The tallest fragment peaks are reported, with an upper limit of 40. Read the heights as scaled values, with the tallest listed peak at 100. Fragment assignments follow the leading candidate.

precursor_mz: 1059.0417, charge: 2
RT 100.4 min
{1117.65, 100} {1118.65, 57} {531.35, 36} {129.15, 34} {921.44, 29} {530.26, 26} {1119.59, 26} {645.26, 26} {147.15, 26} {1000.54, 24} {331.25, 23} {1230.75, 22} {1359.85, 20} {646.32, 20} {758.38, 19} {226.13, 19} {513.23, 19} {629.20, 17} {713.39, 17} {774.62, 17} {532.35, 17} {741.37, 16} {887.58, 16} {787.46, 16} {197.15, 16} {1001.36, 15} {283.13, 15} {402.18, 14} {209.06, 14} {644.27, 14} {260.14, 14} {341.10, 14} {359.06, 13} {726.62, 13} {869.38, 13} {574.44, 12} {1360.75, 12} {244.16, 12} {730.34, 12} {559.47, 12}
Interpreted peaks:
y(1)-18: 129.15
y(1): 147.15
b(2)-18: 226.13
b(2): 244.16
y(2): 260.14
y(3) or a(3): 331.25
b(3)-18: 341.10
b(3): 359.06
b(5)-17: 513.23
b(5): 530.26
y(5): 531.35
y(5) isotope: 532.35
y(11)^2+: 559.47
b(6): 645.26
a(7): 730.34
b(7)-17: 741.37
b(7): 758.38
y(8): 774.62
b(8)-18: 869.38
b(8): 887.58
y(9): 921.44
b(9): 1000.54
b(9) isotope: 1001.36
y(11): 1117.65
y(11) isotope: 1118.65
y(12): 1230.75
y(13): 1359.85
y(13) isotope: 1360.75
Putative peptide: DKDGNDIELPVFGSVAEAIK (almost certain, 99%)
Mass error: +0.0 ppm; Explained intensity: 77%; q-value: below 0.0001; Protein: Succinate--CoA ligase [ADP-forming] subunit alpha (sucD, A0R3M3); Protein positions: 52-71; Protein's organism: Mycolicibacterium smegmatis

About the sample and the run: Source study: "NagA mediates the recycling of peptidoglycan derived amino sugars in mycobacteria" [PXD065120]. Taxon: Mycolicibacterium smegmatis. Sample conditions: material: whole cells; medium: Middlebrook 7H9; time: mid-exponential phase (OD600 0.8); genotype: wild type. Digestion was done with trypsin. Instrument of acquisition: Orbitrap Fusion. Low-resolution MS/MS; allow 0.5 m/z on fragment masses.